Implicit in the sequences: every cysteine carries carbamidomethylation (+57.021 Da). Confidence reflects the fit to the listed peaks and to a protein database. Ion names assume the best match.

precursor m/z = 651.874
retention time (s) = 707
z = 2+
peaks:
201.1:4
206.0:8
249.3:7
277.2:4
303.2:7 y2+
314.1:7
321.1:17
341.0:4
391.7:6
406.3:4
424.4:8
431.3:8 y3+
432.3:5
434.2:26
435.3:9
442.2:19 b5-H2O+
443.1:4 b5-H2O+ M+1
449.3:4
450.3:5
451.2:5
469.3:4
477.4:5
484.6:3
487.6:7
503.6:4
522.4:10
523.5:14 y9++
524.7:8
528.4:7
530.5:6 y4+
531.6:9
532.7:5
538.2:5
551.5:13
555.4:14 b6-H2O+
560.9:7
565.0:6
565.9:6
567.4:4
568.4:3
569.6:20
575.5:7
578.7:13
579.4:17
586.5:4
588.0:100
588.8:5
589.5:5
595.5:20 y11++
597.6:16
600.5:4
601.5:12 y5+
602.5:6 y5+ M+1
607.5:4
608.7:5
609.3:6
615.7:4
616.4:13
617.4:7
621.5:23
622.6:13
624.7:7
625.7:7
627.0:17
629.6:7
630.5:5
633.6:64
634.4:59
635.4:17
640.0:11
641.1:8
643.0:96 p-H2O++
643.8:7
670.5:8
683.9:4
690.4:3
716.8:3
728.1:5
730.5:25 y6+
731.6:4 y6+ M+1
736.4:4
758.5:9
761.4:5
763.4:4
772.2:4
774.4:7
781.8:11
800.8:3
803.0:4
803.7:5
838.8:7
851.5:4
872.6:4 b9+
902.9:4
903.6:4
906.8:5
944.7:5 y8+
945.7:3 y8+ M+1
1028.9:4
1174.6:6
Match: (+42.01)-AGSTTIEAVKRK
Match probability: 99%
Mods: acetylation on the N-terminus
Theoretical neutral mass: 1301.7303 Da
Observed mass: 1301.733 Da

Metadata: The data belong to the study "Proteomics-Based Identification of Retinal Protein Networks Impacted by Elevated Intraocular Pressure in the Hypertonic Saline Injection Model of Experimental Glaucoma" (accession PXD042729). The specimen is from Rattus norvegicus. Conditions of this sample: strain: Brown Norway; material: retina; health: ocular hypertension; treatment: hypertonic saline episcleral vein injection; time: 3 weeks after ocular hypertension. Digestion: trypsin. Instrument for these spectra: LTQ Orbitrap Velos. Fragment masses are of low resolution, good to about 0.5 m/z.